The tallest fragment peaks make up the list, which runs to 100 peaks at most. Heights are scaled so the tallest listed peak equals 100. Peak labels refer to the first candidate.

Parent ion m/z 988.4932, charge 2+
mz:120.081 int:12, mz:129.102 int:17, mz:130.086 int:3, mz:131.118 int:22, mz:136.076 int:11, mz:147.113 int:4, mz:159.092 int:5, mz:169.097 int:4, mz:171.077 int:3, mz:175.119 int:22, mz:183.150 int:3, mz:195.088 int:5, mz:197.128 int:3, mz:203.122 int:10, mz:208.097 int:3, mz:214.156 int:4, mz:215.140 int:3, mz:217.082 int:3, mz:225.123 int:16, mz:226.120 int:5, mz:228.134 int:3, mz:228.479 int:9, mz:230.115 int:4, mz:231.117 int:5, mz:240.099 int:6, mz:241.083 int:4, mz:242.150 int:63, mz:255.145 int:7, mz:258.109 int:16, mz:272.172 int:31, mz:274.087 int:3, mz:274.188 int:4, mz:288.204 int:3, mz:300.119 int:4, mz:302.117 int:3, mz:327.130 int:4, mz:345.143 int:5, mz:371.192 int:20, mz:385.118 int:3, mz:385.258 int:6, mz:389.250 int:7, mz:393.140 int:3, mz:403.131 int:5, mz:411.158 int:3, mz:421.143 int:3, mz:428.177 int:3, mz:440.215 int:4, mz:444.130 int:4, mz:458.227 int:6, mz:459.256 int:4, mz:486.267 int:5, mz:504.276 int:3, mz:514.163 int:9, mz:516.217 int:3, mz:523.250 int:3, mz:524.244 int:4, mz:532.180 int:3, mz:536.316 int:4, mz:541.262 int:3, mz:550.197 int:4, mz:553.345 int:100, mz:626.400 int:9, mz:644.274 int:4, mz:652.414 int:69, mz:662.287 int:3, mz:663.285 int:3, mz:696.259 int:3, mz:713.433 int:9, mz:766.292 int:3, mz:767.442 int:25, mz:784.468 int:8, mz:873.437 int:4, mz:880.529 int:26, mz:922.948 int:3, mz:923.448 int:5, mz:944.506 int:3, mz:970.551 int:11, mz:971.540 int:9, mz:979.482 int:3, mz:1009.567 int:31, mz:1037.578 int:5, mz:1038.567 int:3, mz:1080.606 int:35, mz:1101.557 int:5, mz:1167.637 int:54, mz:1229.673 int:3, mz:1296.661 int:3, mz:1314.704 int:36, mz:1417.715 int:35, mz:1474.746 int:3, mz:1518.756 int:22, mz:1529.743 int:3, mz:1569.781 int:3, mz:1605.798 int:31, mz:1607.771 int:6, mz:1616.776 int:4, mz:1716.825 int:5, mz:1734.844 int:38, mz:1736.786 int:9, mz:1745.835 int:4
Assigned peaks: y1 +R (175.119), y2 +P (272.172), y3 +L (385.258), y5 +PA (553.345), y6 +V (652.414), y7 +D (767.442), y8 +L (880.529), y9 +E (1009.567), y10 +A (1080.606), y11 +S (1167.637), y12 +F (1314.704), y13 +C (1417.715), y14 +T (1518.756), y15 +S (1605.798), y16 +E (1734.844), b2 +IQ (242.150), b3 +E (371.192), b4 +S (458.227), b6 +TC (662.287), y2-NH3 (255.145), y5-NH3 (536.316), y16-H2O (1716.825), y17-H2O(2+) (922.948), y17-NH3(2+) (923.448), b2-NH3 (225.123), b4-H2O (440.215), b5-H2O (541.262), b6-H2O (644.274), a2 (214.156), precursor-H2O(2+) (979.482), internal-PA (169.097), internal-VP (197.128), internal-ES (217.082), internal-QE-CO (230.115), internal-QE-H2O (240.099), internal-QE (258.109), internal-QES-H2O (327.130), internal-QES (345.143), imm. F (120.081)
Leading candidate: IQESTCFSAELDVPALPR
Confidence: 99%
Formula: C86H138N22O29S
Calculated mass: 1974.9721 Da
Precursor mass error: -0.1 ppm
Share of listed intensity explained: 71%
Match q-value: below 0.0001
Protein match: Protein MCM10 homolog (MCM10, Q7L590)
Position in protein: 168-185
Species: Homo sapiens
Measured neutral mass: 1974.972 Da

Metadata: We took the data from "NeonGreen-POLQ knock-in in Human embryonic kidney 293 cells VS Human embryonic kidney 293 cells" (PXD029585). In terms of species, the sample is from Homo sapiens. Recorded for this sample: strain: HEK-293T; material: nuclear extract; extract: mNeonGreen-Trap immunoprecipitation. Peptides were produced with trypsin as the protease. Instrument = Orbitrap Exploris 480; fragmentation = HCD.